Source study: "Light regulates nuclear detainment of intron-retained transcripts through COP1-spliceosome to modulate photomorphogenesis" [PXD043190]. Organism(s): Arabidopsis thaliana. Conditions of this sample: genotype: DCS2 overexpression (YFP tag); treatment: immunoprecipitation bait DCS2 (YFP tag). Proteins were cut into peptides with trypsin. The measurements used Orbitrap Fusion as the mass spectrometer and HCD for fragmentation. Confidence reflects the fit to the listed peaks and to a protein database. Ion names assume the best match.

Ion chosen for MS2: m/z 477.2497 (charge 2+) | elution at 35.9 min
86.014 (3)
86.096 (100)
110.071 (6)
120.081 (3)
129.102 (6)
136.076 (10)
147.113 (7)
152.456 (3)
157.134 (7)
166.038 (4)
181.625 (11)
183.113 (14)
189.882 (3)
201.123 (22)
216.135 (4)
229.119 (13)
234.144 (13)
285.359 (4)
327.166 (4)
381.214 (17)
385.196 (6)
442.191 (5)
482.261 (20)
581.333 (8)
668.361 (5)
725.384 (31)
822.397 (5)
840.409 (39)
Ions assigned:
ion	m/z
y1	147.11
y2	234.14
y3	381.21
y4	482.26
y5	581.33
y6	668.36
y7	725.38
y8	840.41
b2	229.12
y1-H2O	129.10
y2-H2O	216.14
y8-H2O	822.40
a2	201.12
immonium L/I	86.10
immonium F	120.08
Candidate: IDGSVTFSK, probability 99%
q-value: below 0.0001
Order not fixed by the main ion series: none